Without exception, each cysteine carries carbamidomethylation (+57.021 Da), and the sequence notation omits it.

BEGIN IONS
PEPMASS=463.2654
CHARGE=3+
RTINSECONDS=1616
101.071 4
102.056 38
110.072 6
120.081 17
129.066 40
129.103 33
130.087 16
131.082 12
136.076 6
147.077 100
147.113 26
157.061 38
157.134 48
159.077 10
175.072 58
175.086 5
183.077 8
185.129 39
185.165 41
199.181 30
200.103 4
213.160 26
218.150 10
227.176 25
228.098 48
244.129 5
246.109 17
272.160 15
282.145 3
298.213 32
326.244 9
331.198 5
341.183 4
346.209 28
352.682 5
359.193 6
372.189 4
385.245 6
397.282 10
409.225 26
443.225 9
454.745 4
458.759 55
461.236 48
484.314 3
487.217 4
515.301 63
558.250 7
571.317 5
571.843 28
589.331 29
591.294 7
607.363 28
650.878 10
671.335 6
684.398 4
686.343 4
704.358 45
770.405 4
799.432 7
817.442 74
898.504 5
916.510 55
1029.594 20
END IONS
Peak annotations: 147.077 -> a2, 817.442 -> y8, 515.301 -> y10 2+, 175.072 -> b2, 916.510 -> y9, 458.759 -> y9 2+, 228.098 -> b3-H2O, 157.134 -> internal-AI-CO, 461.236 -> y5, 704.358 -> y7, 185.165 -> internal-IV-CO, 129.066 -> internal-GA, 185.129 -> internal-AI, 157.061 -> b2-H2O, 129.103 -> y1-H2O, 298.213 -> internal-AII, 199.181 -> internal-II-CO, 589.331 -> y6, 607.363 -> y12 2+, 571.843 -> y11 2+, 346.209 -> y4, 409.225 -> y8 2+, 213.160 -> internal-IV, 147.113 -> y1, 227.176 -> internal-II, 1029.594 -> y10, 246.109 -> b3, 130.087 -> y1-NH3, 272.160 -> y3-NH3, 131.082 -> internal-SA-CO, 218.150 -> y2, 650.878 -> y13 2+, 159.077 -> internal-SA, 397.282 -> internal-AIIV, 326.244 -> internal-IIV, 385.245 -> internal-SAII, 359.193 -> b4, 331.198 -> a4, 898.504 -> y9-H2O, 244.129 -> internal-DK, 352.682 -> y7 2+, 372.189 -> internal-KN[Deamidated]GA, 101.071 -> internal-GA-CO, 341.183 -> b4-H2O, 686.343 -> y7-H2O, 200.103 -> internal-GAA
Best candidate: SSAIIVLDKN[Deamidated]GAAK (99%)
Modified residues: deamidation on N10
Molecular formula: C60H106N16O21
Error: +1.8 ppm
Explained intensity: 90%
Source protein: YtfJ family protein (GPY51_13535, A0A6L9JQ48)
Neutral mass: 1386.774 Da
Stretches of unproven order: G11-A12

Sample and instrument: This one is from Photorhabdus laumondii. Cell pellets lysed in deoxycholate buffer, reduced with TCEP, alkylated with chloroacetamide, trypsin digested, desalted on C18 spin columns; nanoLC C18 30 min gradient on Q Exactive Plus, label-free quantification. Proteins were subjected to digestion with trypsin.